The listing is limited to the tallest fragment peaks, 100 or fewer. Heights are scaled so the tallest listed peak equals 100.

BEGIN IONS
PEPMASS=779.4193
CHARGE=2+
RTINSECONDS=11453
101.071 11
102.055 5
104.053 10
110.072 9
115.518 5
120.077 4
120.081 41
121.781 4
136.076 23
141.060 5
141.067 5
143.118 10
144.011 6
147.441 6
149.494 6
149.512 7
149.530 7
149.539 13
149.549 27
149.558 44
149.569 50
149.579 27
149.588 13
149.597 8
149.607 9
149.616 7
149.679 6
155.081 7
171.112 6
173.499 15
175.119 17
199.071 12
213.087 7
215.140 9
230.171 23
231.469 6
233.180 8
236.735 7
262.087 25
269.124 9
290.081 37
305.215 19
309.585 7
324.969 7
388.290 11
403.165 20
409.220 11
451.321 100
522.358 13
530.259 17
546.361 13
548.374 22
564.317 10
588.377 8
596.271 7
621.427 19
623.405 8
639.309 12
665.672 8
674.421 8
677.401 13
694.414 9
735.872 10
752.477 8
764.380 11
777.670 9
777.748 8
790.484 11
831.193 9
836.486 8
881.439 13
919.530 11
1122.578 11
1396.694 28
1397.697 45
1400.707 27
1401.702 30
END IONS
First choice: [+304.2071]-MQLLETEFSR (0.90)
Modifications: a TMTpro tag on the N-terminus
Elemental formula: C62[13C]7H113N15[15N]2O21S
Precursor error: +3.0 ppm
Bonds covered: 7 of 9
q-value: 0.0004
From protein: Mitotic spindle assembly checkpoint protein MAD1 (Mad1l1, Q9WTX8)
Residues: 674-683
Taxon: Mus musculus
Labelled peaks: imm. F (120.081) | whole tag (305.215) | y1 (175.119) | y7 (881.439) | b3 (677.401) | y5 (639.309) | b4 (790.484) | y3 (409.220) | b5 (919.530) | imm. Q (101.071) | y9 (1122.578) | b2 (564.317) | imm. M (104.053) | imm. E (102.055)

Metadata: Sample organism: Mus musculus. The digesting enzyme was trypsin. How were the spectra acquired? On Orbitrap Fusion, using HCD.